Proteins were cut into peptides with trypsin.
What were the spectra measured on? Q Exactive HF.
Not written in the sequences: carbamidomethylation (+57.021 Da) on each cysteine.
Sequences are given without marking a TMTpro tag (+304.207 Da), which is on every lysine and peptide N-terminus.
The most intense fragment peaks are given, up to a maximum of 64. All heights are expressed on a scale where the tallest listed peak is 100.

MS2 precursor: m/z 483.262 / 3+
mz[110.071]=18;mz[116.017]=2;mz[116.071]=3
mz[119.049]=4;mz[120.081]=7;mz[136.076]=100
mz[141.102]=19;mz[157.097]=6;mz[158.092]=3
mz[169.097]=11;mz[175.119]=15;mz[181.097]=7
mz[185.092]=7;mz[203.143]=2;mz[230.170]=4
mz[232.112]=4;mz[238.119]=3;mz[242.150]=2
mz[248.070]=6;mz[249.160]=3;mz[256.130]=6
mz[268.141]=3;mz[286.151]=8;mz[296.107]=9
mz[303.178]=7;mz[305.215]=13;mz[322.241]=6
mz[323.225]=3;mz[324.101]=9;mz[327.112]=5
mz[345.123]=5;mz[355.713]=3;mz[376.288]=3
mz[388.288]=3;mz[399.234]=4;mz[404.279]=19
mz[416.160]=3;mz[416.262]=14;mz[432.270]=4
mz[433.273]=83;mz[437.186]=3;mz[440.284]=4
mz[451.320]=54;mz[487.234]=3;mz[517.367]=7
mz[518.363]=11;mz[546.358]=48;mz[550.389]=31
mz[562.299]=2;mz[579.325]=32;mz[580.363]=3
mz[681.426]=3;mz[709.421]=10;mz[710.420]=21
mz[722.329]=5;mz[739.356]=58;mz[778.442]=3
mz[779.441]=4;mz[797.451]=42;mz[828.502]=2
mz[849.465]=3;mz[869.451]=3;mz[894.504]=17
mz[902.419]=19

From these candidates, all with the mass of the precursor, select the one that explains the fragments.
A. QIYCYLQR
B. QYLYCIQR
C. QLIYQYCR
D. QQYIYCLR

Chosen: A (QIYCYLQR).

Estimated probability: 99%
Peak assignments: Y immonium 136.076, b1+ 433.273, y5+ 739.356, b2+ 546.358, y4+ 579.325, y6+ 902.419, y1+ 175.119, y3+ 416.262, whole tag 305.215, a2+ 518.363, b3+ 709.421, int(YC-CO) 296.107, int(YC) 324.101, y2-NH3+ 286.151, y2+ 303.178, y5-NH3+ 722.329, y3-NH3+ 399.234, a3+ 681.426, int(IYC) 437.186, b4+ 869.451, y1-NH3+ 158.092, int(LQ) 242.150, y4-NH3+ 562.299